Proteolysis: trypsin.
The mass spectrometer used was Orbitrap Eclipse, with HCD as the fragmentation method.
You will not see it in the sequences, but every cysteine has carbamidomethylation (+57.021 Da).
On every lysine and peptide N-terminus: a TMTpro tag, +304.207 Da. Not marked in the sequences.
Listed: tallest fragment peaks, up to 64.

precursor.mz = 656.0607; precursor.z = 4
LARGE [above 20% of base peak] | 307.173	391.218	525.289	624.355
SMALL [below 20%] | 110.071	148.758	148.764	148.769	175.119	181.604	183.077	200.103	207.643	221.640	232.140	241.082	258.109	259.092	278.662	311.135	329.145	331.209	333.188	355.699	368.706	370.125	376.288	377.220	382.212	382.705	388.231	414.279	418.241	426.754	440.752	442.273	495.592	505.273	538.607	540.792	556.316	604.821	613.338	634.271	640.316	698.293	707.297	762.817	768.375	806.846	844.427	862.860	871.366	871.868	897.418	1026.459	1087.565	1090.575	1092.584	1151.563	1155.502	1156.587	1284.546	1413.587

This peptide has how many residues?
The peptide has 21 residues.

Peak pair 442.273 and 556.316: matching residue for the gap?
The residue mass of asparagine (N) is 114.043, which matches the gap of 114.043.

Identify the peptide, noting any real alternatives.
* HNGPAVEAQEEEEEQDHGVGR, 99%

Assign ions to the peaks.
110.071 -> H immonium, 175.119 -> y1, 200.103 -> AQ internal, 221.640 -> b1++, 232.140 -> y2, 241.082 -> EE-H2O internal, 258.109 -> QE internal, 259.092 -> EE internal, 278.662 -> b2++, 307.173 -> b3++, 311.135 -> EAQ-H2O internal, 329.145 -> EAQ internal, 331.209 -> y3, 355.699 -> b4++, 382.212 -> b5-H2O++, 382.705 -> b5-NH3++, 388.231 -> y4, 391.218 -> b5++, 414.279 -> a1, 440.752 -> b6++, 442.273 -> b1, 505.273 -> b7++, 525.289 -> y5, 540.792 -> b8++, 556.316 -> b2, 604.821 -> b9++, 613.338 -> b3, 640.316 -> y6, 698.293 -> y12-H2O++, 707.297 -> y12++, 762.817 -> y13-NH3++, 768.375 -> y7, 806.846 -> y14++, 862.860 -> y15-NH3++, 871.366 -> y15++, 871.868 -> y15++ isotope, 897.418 -> y8, 1026.459 -> y9, 1155.502 -> y10, 1284.546 -> y11, 1413.587 -> y12

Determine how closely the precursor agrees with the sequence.
Expected m/z 656.0591; deviation +2.4 ppm.

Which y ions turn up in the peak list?
y1, y2, y3, y4, y5, y6, y7, y8, y9, y10, y11, y12, y14 and y15.